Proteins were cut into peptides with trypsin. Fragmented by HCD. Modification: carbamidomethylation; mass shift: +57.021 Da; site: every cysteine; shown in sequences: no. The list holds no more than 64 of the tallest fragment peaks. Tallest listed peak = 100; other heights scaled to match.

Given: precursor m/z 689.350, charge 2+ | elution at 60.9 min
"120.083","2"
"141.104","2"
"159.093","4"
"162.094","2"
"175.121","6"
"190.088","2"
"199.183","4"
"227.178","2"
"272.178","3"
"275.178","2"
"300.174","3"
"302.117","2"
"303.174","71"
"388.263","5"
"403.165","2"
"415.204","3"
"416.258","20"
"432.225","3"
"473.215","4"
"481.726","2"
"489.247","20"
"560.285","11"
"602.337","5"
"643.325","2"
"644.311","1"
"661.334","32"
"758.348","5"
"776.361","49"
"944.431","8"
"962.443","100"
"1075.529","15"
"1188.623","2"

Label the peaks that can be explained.
175.121 -> y1 +R | 432.225 -> y3 +QE | 489.247 -> y4 +G | 560.285 -> y5 +A | 661.334 -> y6 +T | 776.361 -> y7 +D | 962.443 -> y8 +W | 481.726 -> y8++ | 1075.529 -> y9 +I | 1188.623 -> y10 +L | 190.088 -> b1 +[Acetyl]-F | 303.174 -> b2 +L | 416.258 -> b3 +I | 602.337 -> b4 +W | 643.325 -> y6-H2O | 644.311 -> y6-NH3 | 758.348 -> y7-H2O | 944.431 -> y8-H2O | 473.215 -> y8-NH3++ | 162.094 -> a1 | 275.178 -> a2 | 388.263 -> a3 | 199.183 -> int(LI-CO) | 227.178 -> int(LI) | 272.178 -> int(IW-CO) | 300.174 -> int(IW) | 302.117 -> int(WD) | 403.165 -> int(WDT) | 415.204 -> int(IWD) | 120.083 -> imm(F) | 159.093 -> imm(W)

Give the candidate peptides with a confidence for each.
[Acetyl]-FLIWDTAGQER (99%)

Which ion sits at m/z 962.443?
That's y8 at m/z 962.443, in other words the last 8 residues (WDTAGQER), charge 1+.

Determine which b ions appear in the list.
b1, b2, b3 and b4.

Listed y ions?
y1, y3, y4, y5, y6, y7, y8, y9 and y10.

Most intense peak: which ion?
m/z 962.443 is labelled y8, which refers to the last 8 residues (WDTAGQER), charge 1+.